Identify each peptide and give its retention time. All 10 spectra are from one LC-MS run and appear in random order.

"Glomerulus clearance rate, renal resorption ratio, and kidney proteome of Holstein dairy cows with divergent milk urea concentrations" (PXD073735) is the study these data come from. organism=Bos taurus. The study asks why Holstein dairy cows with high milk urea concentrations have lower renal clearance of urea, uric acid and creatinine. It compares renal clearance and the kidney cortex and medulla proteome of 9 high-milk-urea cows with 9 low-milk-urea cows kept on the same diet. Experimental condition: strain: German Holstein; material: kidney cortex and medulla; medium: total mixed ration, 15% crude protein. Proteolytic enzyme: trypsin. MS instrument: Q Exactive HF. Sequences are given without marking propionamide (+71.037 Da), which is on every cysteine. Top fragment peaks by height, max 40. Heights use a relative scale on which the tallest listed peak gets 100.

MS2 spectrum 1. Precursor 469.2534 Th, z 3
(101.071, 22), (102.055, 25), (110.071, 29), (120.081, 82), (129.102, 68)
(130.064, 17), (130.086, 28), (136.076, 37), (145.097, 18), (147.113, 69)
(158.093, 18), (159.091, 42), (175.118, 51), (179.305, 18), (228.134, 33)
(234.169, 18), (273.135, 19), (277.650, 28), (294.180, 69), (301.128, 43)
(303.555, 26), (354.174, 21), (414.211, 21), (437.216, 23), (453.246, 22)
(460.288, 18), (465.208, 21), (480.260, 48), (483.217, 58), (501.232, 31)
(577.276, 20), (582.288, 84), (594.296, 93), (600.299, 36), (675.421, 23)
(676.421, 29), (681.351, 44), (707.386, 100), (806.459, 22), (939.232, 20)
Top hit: ENKEVVLNWFK
Chance of being right: 99%
Explained peaks: 707.386 y5, 594.296 y4, 582.288 b5-H2O, 120.081 Imm-F, 294.180 y2, 147.113 y1, 129.102 y1-H2O, 483.217 b4-H2O, 480.260 y3, 681.351 b6-H2O, 301.128 NW internal, 159.091 Imm-W, 600.299 b5, 228.134 LN internal, 501.232 b4, 130.086 y1-NH3, 102.055 a1, 806.459 y6, 354.174 b3-H2O, 414.211 LNW internal, 577.276 y4-NH3, 273.135 NW-CO internal
RT: 64.2 min

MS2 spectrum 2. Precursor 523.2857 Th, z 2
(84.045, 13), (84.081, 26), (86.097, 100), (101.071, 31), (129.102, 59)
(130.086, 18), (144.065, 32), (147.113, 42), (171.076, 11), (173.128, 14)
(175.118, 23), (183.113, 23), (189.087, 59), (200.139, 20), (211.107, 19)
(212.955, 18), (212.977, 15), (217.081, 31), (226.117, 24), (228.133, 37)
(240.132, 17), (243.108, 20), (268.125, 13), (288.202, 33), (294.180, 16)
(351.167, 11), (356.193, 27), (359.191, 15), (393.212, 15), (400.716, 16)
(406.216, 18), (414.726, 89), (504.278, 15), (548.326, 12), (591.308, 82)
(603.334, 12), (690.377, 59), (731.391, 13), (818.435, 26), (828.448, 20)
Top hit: LNQVSSEIR
Chance of being right: 99%
Explained peaks: 86.097 Imm-L/I, 591.308 y5, 690.377 y6, 228.133 b2, 288.202 y2, 101.071 Imm-Q, 356.193 b3, 818.435 y7, 175.118 y1, 200.139 a2, 211.107 b2-NH3, 400.716 y7-H2O²⁺, 504.278 y4, 84.045 Imm-E-H2O
RT: 25.5 min

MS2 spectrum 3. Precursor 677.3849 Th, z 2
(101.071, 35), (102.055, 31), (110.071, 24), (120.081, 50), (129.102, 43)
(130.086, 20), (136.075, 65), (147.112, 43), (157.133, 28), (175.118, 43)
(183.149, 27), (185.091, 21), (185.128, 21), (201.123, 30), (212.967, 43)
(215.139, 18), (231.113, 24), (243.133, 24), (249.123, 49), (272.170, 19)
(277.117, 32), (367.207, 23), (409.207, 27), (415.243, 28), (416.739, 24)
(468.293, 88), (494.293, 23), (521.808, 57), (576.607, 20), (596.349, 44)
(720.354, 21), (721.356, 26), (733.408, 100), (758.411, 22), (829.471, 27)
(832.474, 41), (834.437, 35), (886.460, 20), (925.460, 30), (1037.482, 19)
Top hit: [Gln->pyro-Glu]-QLSPLVHQPVPR
Chance of being right: 99%
Explained peaks: 733.408 y6, 468.293 y4, 521.808 y9²⁺, 596.349 y5, 175.118 y1, 832.474 y7, 101.071 Imm-Q, 409.207 b4, 110.071 Imm-H, 416.739 y7²⁺, 367.207 y6²⁺, 758.411 b7, 272.170 y2
RT: 54.3 min

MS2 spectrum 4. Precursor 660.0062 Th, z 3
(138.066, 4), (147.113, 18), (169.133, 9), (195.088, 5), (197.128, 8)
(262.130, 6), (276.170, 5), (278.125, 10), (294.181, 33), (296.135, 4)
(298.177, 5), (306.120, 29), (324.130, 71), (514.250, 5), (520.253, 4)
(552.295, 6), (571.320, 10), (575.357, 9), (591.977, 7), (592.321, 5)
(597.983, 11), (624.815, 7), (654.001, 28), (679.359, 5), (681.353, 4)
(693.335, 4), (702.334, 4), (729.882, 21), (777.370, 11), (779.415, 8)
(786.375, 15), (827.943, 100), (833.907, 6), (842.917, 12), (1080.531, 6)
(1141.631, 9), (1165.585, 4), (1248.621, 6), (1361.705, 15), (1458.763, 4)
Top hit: EGHPVTSEPSRPEPAIFK
Chance of being right: 99%
Explained peaks: 827.943 y15²⁺, 324.130 b3, 294.181 y2, 306.120 b3-H2O, 654.001 precursor-H2O³⁺, 729.882 y13²⁺, 147.113 y1, 786.375 b15²⁺, 842.917 b16²⁺, 597.983 y16³⁺, 777.370 b15-H2O²⁺, 571.320 y10²⁺, 1141.631 y10, 169.133 PV-CO internal, 575.357 y5, 779.415 y14²⁺, 197.128 PV internal, 833.907 b16-H2O²⁺, 552.295 y15³⁺, 514.250 PVTSE internal, 679.359 y12²⁺, 276.170 y2-H2O, 195.088 GH internal, 298.177 PVT internal, 296.135 a3, 1458.763 y13, 702.334 b13²⁺, 520.253 b5
RT: 36.5 min

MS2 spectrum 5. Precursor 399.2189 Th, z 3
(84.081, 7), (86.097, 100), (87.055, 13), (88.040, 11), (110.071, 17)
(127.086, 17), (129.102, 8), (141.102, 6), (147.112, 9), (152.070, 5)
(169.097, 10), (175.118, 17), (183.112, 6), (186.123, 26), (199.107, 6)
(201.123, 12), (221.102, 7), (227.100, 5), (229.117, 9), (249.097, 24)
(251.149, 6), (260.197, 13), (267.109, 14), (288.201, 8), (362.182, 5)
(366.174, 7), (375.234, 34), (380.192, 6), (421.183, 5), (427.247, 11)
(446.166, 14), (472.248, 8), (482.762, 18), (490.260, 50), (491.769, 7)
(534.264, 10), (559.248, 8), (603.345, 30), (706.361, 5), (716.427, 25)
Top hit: NVEHILDSLR
Chance of being right: 99%
Explained peaks: 86.097 Imm-L/I, 490.260 y4, 375.234 y3, 603.345 y5, 186.123 a2, 716.427 y6, 249.097 EH-H2O internal, 482.762 y8-H2O²⁺, 175.118 y1, 110.071 Imm-H, 267.109 EH internal, 87.055 a1, 201.123 SL internal, 88.040 Imm-D, 427.247 y7²⁺, 229.117 VE internal, 288.201 y2, 472.248 y4-H2O, 491.769 y8²⁺, 366.174 VEH internal, 380.192 EHI internal, 251.149 HI internal, 183.112 SL-H2O internal, 362.182 EHI-H2O internal
RT: 55.3 min

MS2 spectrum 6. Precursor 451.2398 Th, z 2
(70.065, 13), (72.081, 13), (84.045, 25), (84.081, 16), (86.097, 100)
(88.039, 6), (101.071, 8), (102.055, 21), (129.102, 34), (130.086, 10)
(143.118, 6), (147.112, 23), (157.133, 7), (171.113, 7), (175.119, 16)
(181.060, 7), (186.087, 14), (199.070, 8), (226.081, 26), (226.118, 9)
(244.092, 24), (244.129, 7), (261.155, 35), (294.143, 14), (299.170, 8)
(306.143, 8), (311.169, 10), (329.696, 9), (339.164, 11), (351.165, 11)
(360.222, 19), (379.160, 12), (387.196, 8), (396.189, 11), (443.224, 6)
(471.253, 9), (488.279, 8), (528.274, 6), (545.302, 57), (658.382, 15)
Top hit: ENLGQVNK
Chance of being right: 99%
Explained peaks: 86.097 Imm-L/I, 545.302 y5, 261.155 y2, 129.102 y1-H2O, 226.081 b2-H2O, 84.045 Imm-E-H2O, 244.092 b2, 147.112 y1, 102.055 a1, 360.222 y3, 84.081 Imm-K-NH3, 658.382 y6, 186.087 GQ internal, 72.081 Imm-V, 396.189 b4-H2O, 339.164 b3-H2O, 130.086 y1-NH3, 471.253 y4-NH3, 329.696 y6²⁺, 101.071 Imm-Q, 299.170 LGQ internal, 488.279 y4, 244.129 y2-NH3, 171.113 LG internal, 143.118 LG-CO internal, 528.274 y5-NH3
RT: 15.7 min

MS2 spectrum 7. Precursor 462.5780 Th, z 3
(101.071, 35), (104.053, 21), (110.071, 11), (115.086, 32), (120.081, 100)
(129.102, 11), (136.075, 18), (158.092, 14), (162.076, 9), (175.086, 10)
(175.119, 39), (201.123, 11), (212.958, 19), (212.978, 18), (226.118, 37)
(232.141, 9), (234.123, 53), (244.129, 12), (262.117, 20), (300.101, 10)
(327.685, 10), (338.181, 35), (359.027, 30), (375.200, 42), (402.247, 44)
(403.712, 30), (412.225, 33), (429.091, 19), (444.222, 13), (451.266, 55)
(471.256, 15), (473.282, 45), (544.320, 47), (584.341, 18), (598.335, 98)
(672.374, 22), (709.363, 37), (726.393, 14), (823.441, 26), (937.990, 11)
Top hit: NFLSTPQFLYR
Chance of being right: 99%
Explained peaks: 120.081 Imm-F, 598.335 y4, 451.266 y3, 234.123 a2, 375.200 b3, 175.119 y1, 226.118 PQ internal, 709.363 y5-NH3, 101.071 Imm-Q, 338.181 y2, 412.225 y6²⁺, 403.712 y6-NH3²⁺, 823.441 y6, 262.117 b2, 136.075 Imm-Y, 726.393 y5, 158.092 y1-NH3, 444.222 b4-H2O, 201.123 LS internal
RT: 71.4 min

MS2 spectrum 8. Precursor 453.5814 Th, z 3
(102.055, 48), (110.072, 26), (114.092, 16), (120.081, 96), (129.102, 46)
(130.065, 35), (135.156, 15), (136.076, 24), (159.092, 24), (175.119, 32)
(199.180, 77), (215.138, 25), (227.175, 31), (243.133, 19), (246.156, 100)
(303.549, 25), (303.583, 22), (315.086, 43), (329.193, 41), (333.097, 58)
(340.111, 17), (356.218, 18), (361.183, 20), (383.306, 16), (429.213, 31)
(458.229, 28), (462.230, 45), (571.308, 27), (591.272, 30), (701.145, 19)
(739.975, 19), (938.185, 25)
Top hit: ILIEWLETDAR
Chance of being right: 99%
Explained peaks: 246.156 y2, 199.180 a2, 102.055 Imm-E, 462.230 y4, 175.119 y1, 227.175 b2, 429.213 IEW internal, 591.272 y5, 159.092 Imm-W, 361.183 y3, 356.218 LIE internal
RT: 80.3 min

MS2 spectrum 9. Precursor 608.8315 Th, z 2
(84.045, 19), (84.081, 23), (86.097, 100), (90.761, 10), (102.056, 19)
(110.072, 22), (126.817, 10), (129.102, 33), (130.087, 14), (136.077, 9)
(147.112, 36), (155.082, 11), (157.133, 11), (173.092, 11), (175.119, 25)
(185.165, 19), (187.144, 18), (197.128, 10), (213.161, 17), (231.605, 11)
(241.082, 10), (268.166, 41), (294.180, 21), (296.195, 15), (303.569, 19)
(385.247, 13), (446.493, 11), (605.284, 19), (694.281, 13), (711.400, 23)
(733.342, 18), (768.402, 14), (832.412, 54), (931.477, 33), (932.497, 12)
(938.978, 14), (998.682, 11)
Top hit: ATLVVQSEVDR
Chance of being right: 99%
Explained peaks: 86.097 Imm-L/I, 832.412 y7, 268.166 b3-H2O, 931.477 y8, 175.119 y1, 605.284 y5, 185.165 LV-CO internal, 102.056 Imm-E, 84.045 Imm-E-H2O, 733.342 y6, 213.161 LV internal, 385.247 b4, 155.082 b2-H2O, 173.092 b2
RT: 38.2 min

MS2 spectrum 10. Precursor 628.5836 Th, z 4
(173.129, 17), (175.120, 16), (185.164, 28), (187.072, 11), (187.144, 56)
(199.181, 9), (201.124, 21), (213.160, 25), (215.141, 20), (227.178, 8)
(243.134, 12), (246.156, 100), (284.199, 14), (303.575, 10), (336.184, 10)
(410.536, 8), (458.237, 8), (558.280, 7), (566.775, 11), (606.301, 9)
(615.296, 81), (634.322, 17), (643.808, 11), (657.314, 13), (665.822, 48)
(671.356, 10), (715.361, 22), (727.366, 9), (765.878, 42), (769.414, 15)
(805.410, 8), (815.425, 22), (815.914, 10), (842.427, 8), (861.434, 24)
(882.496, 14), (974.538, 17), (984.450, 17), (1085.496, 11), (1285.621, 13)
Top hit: VLLEAGEGLVTVTPTTGSDGRPDAR
Chance of being right: 99%
Explained peaks: 246.156 y2, 615.296 y12²⁺, 665.822 y13²⁺, 765.878 y15²⁺, 185.164 a2, 213.160 b2, 715.361 y14²⁺, 815.425 y16²⁺, 201.124 VT internal, 215.141 LE-CO internal, 173.129 VT-CO internal, 175.120 y1, 769.414 b8, 882.496 b9, 657.314 y13-NH3²⁺, 243.134 LE internal, 187.072 GE internal, 566.775 y11²⁺, 671.356 y6, 336.184 y6²⁺, 199.181 LL-CO internal, 606.301 y12-H2O²⁺, 410.536 y12³⁺, 458.237 y4, 227.178 LL internal
RT: 63.9 min